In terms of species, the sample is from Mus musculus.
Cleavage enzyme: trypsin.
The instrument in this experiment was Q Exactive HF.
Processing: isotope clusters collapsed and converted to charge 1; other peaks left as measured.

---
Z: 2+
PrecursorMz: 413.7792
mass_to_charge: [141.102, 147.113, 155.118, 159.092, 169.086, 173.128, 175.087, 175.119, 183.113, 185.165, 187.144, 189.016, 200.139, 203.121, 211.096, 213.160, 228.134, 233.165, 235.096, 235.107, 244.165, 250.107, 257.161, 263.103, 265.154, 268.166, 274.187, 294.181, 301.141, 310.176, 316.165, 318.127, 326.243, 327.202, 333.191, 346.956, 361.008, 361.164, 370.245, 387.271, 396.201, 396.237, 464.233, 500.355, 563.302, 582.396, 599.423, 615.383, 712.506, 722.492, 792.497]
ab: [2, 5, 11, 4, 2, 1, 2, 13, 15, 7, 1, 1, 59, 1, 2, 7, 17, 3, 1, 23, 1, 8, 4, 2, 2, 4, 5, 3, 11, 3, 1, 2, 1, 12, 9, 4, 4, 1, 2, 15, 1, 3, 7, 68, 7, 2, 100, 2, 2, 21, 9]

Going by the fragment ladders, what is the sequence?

A precursor at m/z 413.7792 with charge 2+ means a neutral mass of 825.544 Da.

The y-ion series, read from the C-terminus, with a start of 19.018 (water plus a proton):
y1 175.119: +156.101 = R
y2 274.187: +99.068 = V
y3 387.271: +113.084 = L/I
y4 500.355: +113.084 = L/I
y5 599.423: +99.068 = V
y6 712.506: +113.083 = L/I
From the final y ion to the whole peptide (MH+): 114.05 = N

Stepping through the b ions from the N-terminus, beginning from a proton (1.007):
b2 228.134: +227.127 = perhaps A + R, or L/I + N, or Q + V (order unknown)
b3 327.202: +99.068 = V

NLVLLVR matches; calculated mass 825.544 Da. The ladders do not distinguish L from I.

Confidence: 99%
Assignments:
y1 +R: 175.119
y2 +V: 274.187
y3 +L: 387.271
y4 +L: 500.355
y5 +V: 599.423
y6 +L: 712.506
b2 +NL: 228.134
b3 +V: 327.202
y2-NH3: 257.161
y3-NH3: 370.245
y5-NH3: 582.396
b3-NH3: 310.176
a2: 200.139
internal-LV-CO: 185.165
internal-LV: 213.160
internal-LVL: 326.243